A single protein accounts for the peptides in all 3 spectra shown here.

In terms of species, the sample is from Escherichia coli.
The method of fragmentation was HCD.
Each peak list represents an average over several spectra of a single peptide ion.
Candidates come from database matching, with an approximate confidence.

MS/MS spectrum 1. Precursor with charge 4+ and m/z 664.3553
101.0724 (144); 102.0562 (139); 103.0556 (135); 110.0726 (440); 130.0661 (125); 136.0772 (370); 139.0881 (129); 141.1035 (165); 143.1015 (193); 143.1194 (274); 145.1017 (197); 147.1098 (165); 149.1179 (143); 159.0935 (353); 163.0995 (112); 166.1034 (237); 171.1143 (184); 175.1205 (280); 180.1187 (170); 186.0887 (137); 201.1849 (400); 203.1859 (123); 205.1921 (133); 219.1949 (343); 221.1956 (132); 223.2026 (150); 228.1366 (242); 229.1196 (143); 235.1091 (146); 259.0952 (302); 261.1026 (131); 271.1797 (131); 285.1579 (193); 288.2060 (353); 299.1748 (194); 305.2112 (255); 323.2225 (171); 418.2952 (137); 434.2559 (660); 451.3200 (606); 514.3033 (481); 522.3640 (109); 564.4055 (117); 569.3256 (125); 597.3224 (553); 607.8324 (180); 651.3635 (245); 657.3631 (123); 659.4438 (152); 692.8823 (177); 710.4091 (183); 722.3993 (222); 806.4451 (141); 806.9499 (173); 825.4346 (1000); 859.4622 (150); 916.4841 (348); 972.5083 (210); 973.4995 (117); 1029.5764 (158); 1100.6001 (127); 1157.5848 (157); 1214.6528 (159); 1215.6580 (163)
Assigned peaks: 175.1205 y1 +R, 288.2060 y2 +L, 514.3033 y4 +PE, 651.3635 y5 +H, 722.3993 y6 +A, 859.4622 y7 +H, 916.4841 y8 +G, 1029.5764 y9 +L, 1214.6528 y11 +NA, 607.8324 y11^2, 657.3631 y12^2 +V, 692.8823 y13^2 +A, 806.4451 y16^2 +GGI, 434.2559 b1 +(+304.21)-E, 597.3224 b2 +Y, 710.4091 b3 +I, 825.4346 b4 +D, 972.5083 b5 +F, 1157.5848 b8 +AGG, 271.1797 y2-NH3, 569.3256 a2, 143.1194 internal GI-CO, 171.1143 internal GI, 186.0887 internal NA, 228.1366 internal GGI, 229.1196 internal ID, 285.1579 internal AVN, 299.1748 internal NAL, 102.0562 immonium E, 110.0726 immonium H, 136.0772 immonium Y, 305.2112 whole tag, 806.9499 y16^2 iso1, 973.4995 b5 iso1, 1215.6580 y11 iso1
Best match: (+304.21)-EYIDFAGGIAVNALGHAHPELR
Assignment confidence: 99%

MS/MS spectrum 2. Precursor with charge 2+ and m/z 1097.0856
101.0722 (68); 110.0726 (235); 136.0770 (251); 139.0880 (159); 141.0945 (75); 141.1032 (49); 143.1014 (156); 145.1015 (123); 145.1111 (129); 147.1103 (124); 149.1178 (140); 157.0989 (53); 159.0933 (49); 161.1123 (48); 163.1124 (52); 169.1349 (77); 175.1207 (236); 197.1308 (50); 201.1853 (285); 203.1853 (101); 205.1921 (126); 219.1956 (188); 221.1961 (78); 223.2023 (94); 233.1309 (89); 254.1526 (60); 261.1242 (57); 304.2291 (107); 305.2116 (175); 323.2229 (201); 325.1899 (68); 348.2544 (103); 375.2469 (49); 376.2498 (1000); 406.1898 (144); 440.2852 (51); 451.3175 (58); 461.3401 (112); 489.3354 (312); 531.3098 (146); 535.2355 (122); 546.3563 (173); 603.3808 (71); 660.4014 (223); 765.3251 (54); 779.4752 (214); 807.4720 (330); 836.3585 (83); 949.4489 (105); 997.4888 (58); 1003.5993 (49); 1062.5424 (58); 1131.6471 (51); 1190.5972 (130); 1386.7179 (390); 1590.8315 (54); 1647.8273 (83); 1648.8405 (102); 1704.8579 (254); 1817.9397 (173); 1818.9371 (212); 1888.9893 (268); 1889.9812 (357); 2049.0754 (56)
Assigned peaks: 175.1207 y1 +R, 406.1898 y3 +C(+57.02)A, 535.2355 y4 +E, 765.3251 y6 +TE, 836.3585 y7 +A, 949.4489 y8 +L, 1062.5424 y9 +L, 1190.5972 y11 +GA, 1386.7179 y13 +PV, 1590.8315 y15 +GF, 1647.8273 y16 +G, 1704.8579 y17 +G, 1817.9397 y18 +L, 376.2498 b1 +(+304.21)-A, 489.3354 b2 +L, 546.3563 b3 +G, 603.3808 b4 +G, 660.4014 b5 +G, 807.4720 b6 +F, 1003.5993 b8 +PV, 1131.6471 b10 +GA, 348.2544 a1, 461.3401 a2, 779.4752 a6, 157.0989 internal VG, 169.1349 internal PV-CO, 197.1308 internal PV, 254.1526 internal PVG, 325.1899 internal PVGA, 305.2116 whole tag, 1648.8405 y16 iso1, 1818.9371 y18 iso1
Best match: (+304.21)-ALGGGFPVGALLATEEC(+57.02)AR
Assignment confidence: 99%

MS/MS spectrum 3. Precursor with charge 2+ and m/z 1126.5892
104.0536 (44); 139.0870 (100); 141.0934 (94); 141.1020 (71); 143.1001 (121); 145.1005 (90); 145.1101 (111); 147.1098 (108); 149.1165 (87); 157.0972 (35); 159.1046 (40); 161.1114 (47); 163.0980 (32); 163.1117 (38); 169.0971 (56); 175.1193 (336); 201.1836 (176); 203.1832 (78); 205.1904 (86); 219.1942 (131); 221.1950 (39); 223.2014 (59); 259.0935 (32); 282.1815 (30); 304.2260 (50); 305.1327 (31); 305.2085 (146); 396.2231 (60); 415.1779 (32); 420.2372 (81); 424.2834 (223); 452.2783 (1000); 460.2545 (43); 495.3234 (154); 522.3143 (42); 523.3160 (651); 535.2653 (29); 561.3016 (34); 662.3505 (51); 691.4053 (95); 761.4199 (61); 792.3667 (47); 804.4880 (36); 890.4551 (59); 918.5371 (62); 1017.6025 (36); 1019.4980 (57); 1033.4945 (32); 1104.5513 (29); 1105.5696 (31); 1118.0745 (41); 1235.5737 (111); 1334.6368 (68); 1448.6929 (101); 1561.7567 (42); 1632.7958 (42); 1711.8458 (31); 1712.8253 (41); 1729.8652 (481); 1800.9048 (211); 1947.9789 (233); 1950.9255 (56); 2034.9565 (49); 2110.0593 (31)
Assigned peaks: 175.1193 y1 +R, 460.2545 y4 +GLD, 561.3016 y5 +T, 662.3505 y6 +T, 761.4199 y7 +V, 890.4551 y8 +E, 1019.4980 y9 +E, 1235.5737 y11 +SE, 1334.6368 y12 +V, 1448.6929 y13 +N, 1561.7567 y14 +L, 1632.7958 y15 +A, 1729.8652 y16 +P, 1800.9048 y17 +A, 452.2783 b1 +(+304.21)-F, 523.3160 b2 +A, 691.4053 b4 +PA, 804.4880 b5 +L, 918.5371 b6 +N, 1017.6025 b7 +V, 1711.8458 y16-H2O, 1712.8253 y16-NH3, 424.2834 a1, 495.3234 a2, 1118.0745 prec-NH3^2, 141.1020 internal AP-CO, 169.0971 internal AP, 259.0935 internal EE, 282.1815 internal PAL, 396.2231 internal PALN, 305.2085 whole tag
Best match: (+304.21)-FAPALNVSEEEVTTGLDR
Assignment confidence: 99%

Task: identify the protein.
Succinylornithine transaminase (astC, P77581).

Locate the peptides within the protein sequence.
EYIDFAGGIAVNALGHAHPELR (40-61), ALGGGFPVGALLATEECAR (253-271), FAPALNVSEEEVTTGLDR (375-392).

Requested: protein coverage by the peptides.
Of 406 residues, they cover 59 (15%).